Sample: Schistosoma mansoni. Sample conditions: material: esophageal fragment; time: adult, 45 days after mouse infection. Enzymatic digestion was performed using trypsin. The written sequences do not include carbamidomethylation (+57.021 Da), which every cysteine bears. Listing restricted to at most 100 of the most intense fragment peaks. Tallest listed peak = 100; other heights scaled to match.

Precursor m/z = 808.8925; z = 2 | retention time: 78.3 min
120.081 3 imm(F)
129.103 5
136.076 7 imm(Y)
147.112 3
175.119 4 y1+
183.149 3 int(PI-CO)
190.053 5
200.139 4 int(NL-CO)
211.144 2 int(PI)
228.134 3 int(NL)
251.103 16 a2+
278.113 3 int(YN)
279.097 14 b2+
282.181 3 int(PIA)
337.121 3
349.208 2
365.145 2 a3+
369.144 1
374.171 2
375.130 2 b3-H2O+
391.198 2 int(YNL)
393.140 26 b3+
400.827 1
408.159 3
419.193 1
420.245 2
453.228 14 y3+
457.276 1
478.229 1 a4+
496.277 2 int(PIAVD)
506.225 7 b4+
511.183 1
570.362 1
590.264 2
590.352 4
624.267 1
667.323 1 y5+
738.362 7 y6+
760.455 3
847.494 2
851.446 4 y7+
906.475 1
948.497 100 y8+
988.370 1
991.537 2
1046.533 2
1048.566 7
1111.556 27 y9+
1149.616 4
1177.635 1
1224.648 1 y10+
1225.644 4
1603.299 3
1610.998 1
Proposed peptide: DYNLYPIAVDFMR
Estimated probability: 99%
Close rivals: none found
Formula: C75H109N17O21S
Theoretical neutral mass: 1615.7705 Da
Error: -0.0 ppm
Backbone bonds with an ion: 9 of 12
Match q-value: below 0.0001
Neutral mass: 1615.770 Da